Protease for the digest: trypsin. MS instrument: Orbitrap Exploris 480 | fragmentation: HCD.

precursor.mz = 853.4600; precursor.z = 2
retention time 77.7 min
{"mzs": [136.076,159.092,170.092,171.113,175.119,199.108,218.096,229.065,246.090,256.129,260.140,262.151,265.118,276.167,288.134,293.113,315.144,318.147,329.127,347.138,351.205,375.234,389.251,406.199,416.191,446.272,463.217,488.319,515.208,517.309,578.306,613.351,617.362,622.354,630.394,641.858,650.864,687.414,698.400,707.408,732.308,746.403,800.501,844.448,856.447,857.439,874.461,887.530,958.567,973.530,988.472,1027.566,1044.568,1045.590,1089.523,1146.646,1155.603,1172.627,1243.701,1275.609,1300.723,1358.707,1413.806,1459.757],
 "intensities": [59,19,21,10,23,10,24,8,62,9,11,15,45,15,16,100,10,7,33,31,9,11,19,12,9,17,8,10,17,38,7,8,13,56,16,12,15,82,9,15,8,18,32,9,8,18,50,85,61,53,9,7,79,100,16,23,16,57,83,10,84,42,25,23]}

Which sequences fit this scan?
  YELGPTSASLGIAALSR	almost certain, 99%

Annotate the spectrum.
175.12 y1
262.15 y2
375.23 y3
446.27 y4
517.31 y5
630.39 y6
687.41 y7
800.50 y8
887.53 y9
958.57 y10
1146.65 y12
1243.70 y13
622.35 y13^2
1300.72 y14
650.86 y14^2
1413.81 y15
707.41 y15^2
293.11 b2
406.20 b3
463.22 b4
613.35 y13-18^2
641.86 y14-18^2
698.40 y15-18^2
265.12 a2
844.45 prec-18^2
171.11 internal LG
199.11 internal PT
256.13 internal GPT
136.08 immonium Y
Probable co-eluting peptide: NMTWQAVQEEVLTR, charge 2, m/z 852.92; its peaks: b2 246.09, y2 276.17, b3 347.14, y3 389.25, y4 488.32, y5 617.36, y6 746.40, y7 874.46, y8 973.53, y9 1044.57, y10 1172.63, y11 1358.71, y12 1459.76